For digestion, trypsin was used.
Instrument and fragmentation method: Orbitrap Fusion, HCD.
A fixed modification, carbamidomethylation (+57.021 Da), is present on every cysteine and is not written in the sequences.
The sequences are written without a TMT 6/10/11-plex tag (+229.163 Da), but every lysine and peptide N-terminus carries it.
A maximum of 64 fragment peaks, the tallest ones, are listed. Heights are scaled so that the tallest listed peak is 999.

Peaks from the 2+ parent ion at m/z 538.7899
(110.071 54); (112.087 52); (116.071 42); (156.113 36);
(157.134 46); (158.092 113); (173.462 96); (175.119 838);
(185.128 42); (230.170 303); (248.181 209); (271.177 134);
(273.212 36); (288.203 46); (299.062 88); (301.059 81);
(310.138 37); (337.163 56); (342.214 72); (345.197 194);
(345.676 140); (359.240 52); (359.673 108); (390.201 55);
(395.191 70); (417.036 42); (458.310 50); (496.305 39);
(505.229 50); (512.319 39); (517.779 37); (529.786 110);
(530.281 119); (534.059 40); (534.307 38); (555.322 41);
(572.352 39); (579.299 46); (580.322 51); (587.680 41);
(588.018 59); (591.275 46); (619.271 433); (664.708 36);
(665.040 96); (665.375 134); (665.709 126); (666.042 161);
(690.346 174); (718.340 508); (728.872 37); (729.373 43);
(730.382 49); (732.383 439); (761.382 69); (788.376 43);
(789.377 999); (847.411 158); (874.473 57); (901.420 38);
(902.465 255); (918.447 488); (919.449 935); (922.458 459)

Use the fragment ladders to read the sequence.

The precursor has m/z 538.7899 and charge 2+, which gives a neutral mass of 1075.565 Da.

Series: y; read from: C-terminus; start: water plus a proton (19.018):
y1 175.119: +156.101 = R
y2 288.203: +113.084 = L/I
y3 359.240: +71.037 = A
y4 458.310: +99.070 = V
y5 572.352: +114.042 = N
y6 732.383: +160.031 = C(+57.02)
From the last y ion to the whole peptide (MH+): 344.19 = D with the terminal +229.16

Reading the b ions from the N-terminus, with a proton (1.007) as the start:
b1 345.197: +344.190 = D with the terminal +229.16
b2 505.229: +160.032 = C(+57.02)
b3 619.271: +114.042 = N
b4 718.340: +99.069 = V
b5 789.377: +71.037 = A
b6 902.465: +113.088 = L/I
Last b ion to MH+ minus water: 156.10 = R

For the matched peptide, DCNVAIR, the calculated mass is 1075.565 Da. The mass differences alone cannot distinguish L from I.

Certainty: near certain, 99%
Ion assignments:
175.119	y1
288.203	y2
359.240	y3
458.310	y4
572.352	y5
732.383	y6
345.197	b1
505.229	b2
619.271	b3
718.340	b4
789.377	b5
902.465	b6
158.092	y1-NH3
271.177	y2-NH3
342.214	y3-NH3
555.322	y5-NH3
591.275	a3
690.346	a4
761.382	a5
874.473	a6
529.786	parent-H2O++
530.281	parent-NH3++
157.134	AI-CO internal
185.128	AI internal
112.087	immonium R-NH3
230.170	intact tag